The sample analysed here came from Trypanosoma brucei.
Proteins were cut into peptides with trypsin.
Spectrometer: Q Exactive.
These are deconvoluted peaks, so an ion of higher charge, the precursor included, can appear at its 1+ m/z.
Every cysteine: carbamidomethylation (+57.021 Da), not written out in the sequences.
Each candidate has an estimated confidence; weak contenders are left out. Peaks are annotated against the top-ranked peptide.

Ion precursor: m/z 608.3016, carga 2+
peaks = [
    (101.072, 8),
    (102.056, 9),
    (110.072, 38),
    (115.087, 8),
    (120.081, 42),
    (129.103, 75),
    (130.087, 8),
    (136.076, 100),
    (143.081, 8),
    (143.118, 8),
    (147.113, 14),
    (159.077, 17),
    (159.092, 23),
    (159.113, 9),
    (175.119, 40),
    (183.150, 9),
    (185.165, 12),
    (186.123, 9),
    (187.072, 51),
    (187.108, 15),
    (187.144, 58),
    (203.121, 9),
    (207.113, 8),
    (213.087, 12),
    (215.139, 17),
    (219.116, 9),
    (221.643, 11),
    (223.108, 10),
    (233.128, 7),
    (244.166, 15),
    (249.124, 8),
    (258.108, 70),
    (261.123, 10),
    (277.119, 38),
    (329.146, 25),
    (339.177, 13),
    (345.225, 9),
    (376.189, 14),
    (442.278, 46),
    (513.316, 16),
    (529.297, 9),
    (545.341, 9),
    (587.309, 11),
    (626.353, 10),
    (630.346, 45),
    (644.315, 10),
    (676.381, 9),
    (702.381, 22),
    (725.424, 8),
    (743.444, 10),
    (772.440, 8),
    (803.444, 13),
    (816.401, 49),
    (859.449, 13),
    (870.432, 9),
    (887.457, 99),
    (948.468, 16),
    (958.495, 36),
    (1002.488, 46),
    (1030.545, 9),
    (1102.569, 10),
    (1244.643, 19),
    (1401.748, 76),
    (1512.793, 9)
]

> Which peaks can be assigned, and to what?
175.119 (y1); 529.297 (y2); 630.346 (y3); 887.457 (y5); 958.495 (y6); 187.072 (b2); 258.108 (b3); 329.146 (b4); 870.432 (y5-NH3); 159.077 (a2); 159.092 (Imm-W)

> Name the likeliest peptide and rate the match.
DAAAWATK(+226.08)R
Confidence: 90%

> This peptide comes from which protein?
Smr domain-containing protein (Tb04.3M17.620, Q584J3), residues 102 to 110.

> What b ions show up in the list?
b2, b3 and b4.